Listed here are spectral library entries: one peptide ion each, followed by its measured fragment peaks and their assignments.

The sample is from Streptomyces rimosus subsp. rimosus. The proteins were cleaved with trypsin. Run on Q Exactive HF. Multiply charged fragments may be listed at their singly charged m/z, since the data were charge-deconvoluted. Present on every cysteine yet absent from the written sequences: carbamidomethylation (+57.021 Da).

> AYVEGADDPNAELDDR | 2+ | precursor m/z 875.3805
129.103 87
136.076 209 Y immonium
175.120 224 y1
191.087 95
201.124 82 int. VE-CO
207.113 297 a2
229.118 102 int. VE
235.108 503 b2
290.146 207 y2
334.178 104 b3
360.200 60
369.225 112
415.218 50
483.268 44
518.261 82 y4
647.304 85 y5
702.357 67
718.341 46 y6
756.367 78
811.512 63
845.426 81
929.435 999 y8
941.449 252
956.505 54
1012.522 155
1044.457 161 y9
1097.536 155
1152.605 128
1152.614 317
1159.490 175 y10
1160.521 54
1180.574 56
1230.533 92 y11
1244.584 49
1249.666 444
1287.542 416 y12
1346.710 209
1347.721 394
1398.591 67 y13-H2O
1416.593 215 y13
Posterior probability: 99%